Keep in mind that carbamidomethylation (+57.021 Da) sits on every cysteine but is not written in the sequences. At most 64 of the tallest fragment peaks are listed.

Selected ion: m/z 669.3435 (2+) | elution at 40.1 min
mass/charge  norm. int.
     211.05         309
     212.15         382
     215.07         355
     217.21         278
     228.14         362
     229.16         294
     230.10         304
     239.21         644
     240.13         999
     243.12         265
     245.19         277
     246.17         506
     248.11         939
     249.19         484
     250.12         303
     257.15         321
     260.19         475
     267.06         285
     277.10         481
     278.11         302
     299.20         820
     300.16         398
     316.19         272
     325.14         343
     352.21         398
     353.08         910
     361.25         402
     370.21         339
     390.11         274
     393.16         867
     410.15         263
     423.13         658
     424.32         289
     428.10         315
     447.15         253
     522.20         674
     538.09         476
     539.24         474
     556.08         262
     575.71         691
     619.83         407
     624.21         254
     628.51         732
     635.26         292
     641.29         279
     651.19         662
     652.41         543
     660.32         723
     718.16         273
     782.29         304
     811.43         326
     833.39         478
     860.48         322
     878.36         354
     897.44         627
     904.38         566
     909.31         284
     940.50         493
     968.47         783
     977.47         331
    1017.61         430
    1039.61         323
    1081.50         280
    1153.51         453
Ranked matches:
1. QQLADM(ox)IEFVK 99%
Formula: C59H96N14O19S
Monoisotopic mass: 1336.6697 Da
Error: +2.1 ppm
Explained intensity: 26%
Bond coverage: 8 of 10
Protein match: Peptide deformylase 2 (defB, Q45495)
Location: 32-42
Taxon: Bacillus subtilis
Neutral mass: 1336.672 Da
Annotation: y2 (246.17), y3 (393.16), y4 (522.20), y5 (635.26), y6 (782.29), y7 (897.44), y8 (968.47), y9 (1081.50), b2 (257.15), b3 (370.21), y2-H2O (228.14), b2-NH3 (240.13), b3-H2O (352.21), prec-H2O++ (660.32)

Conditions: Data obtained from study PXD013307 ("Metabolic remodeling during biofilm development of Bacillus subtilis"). The sample was obtained from Bacillus subtilis subsp. subtilis NCIB 3610 = ATCC 6051 = DSM 10. The sample: strain: NCIB 3610; material: pellicle biofilm cells; time: 28 h. Protein cleavage by trypsin. Ion dissociation was performed by HCD. Fragments were measured at unit resolution, so match them within 0.5 m/z.